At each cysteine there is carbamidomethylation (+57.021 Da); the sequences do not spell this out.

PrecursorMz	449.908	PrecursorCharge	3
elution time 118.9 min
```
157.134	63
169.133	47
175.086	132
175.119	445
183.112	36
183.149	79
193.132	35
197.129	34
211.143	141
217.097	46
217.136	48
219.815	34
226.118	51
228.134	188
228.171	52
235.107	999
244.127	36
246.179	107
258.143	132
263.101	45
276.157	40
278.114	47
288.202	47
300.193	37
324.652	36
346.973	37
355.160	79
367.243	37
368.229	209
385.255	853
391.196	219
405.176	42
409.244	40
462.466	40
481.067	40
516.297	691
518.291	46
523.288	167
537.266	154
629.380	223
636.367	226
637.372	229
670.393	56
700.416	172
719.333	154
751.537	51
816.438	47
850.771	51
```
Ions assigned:
175.12 y1
288.20 y2
385.26 y3
193.13 y3^2
516.30 y4
629.38 y5
700.42 y6
244.13 b2
324.65 b5^2
719.33 b6
367.24 y3-H2O
368.23 y3-NH3
226.12 b2-H2O
355.16 b3-H2O
183.15 int. PL-CO
211.14 int. PL
258.14 int. KE
405.18 int. EFQ
Ranked matches:
- DKEFQAIMPLR - 0.99
Molecular formula: C60H98N16O17S; Backbone bonds with an ion: 7 of 10; Organism: Pseudomonas aeruginosa; Observed mass: 1346.702 Da; Order not fixed by the main ion series: D1-K2, E3-Q5

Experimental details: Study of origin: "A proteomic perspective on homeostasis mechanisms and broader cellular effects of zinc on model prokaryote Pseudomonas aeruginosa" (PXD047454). This one is from Pseudomonas aeruginosa PAO1. Digestion protease: trypsin. Run on Q Exactive.